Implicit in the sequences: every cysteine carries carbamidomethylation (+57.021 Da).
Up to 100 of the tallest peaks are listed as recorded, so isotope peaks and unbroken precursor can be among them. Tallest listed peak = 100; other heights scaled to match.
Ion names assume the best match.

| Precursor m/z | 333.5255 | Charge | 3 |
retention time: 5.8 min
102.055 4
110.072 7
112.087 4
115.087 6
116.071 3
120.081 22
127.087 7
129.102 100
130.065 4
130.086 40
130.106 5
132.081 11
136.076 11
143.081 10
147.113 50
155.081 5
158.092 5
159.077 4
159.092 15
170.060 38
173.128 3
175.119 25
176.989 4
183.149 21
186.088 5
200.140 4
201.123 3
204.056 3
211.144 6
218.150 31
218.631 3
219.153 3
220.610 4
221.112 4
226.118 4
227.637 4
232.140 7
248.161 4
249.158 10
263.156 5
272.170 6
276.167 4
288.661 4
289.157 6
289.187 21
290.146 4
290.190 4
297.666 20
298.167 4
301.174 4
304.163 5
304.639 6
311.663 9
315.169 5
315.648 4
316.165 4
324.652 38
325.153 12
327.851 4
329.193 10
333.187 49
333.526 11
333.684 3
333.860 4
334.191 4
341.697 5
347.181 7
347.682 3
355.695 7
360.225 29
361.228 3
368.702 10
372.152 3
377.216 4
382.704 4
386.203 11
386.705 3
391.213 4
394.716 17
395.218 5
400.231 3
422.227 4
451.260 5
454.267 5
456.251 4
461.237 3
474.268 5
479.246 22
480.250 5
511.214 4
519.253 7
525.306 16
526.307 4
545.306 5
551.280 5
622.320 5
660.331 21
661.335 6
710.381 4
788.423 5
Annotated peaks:
  147.113 y1+ +K
  218.150 y2+ +A
  289.187 y3+ +A
  360.225 y4+ +A
  474.268 y5+ +N
  545.306 y6+ +A
  660.331 y7+ +D
  788.423 y8+ +K
  394.716 y8++
  451.260 y9++ +I
  301.174 y9+++
  211.144 b2+ +PI
  454.267 b4+ +KD
  227.637 b4++
  525.306 b5+ +A
  263.156 b5++
  710.381 b7+ +NA
  355.695 b7++
  391.213 b8++ +A
  129.102 y1-H2O+
  130.086 y1-NH3+
  200.140 y2-H2O+
  201.123 y2-NH3+
  386.203 y8-NH3++
  218.631 b4-H2O++
  622.320 b6-NH3+
  311.663 b6-NH3++
  347.181 b7-NH3++
  382.704 b8-NH3++
  183.149 a2+
  327.851 precursor-NH3+++
  333.526 precursor+++
  315.169 internal KDA
  372.152 internal DANA
  130.106 y1-H2O+ 13C
  219.153 y2+ 13C
  290.190 y3+ 13C
  333.860 precursor+++ 13C
  334.191 precursor+++ 13C2
  347.682 b7-NH3++ 13C
  361.228 y4+ 13C
  386.705 y8-NH3++ 13C
  395.218 y8++ 13C
  526.307 b5+ 13C
  661.335 y7+ 13C
First choice: PIKDANAAAK (very high, 99%)
Modified residues: none; Explained intensity: 52%; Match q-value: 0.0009; From protein: ribose-5-phosphate isomerase (AXG93_855s1030, A0A176VWL8); Specificity: one end was not made by the enzyme

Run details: Species sampled: Marchantia polymorpha. The proteins underwent trypsin digestion. Instrument: Q Exactive Plus (fragmentation by HCD).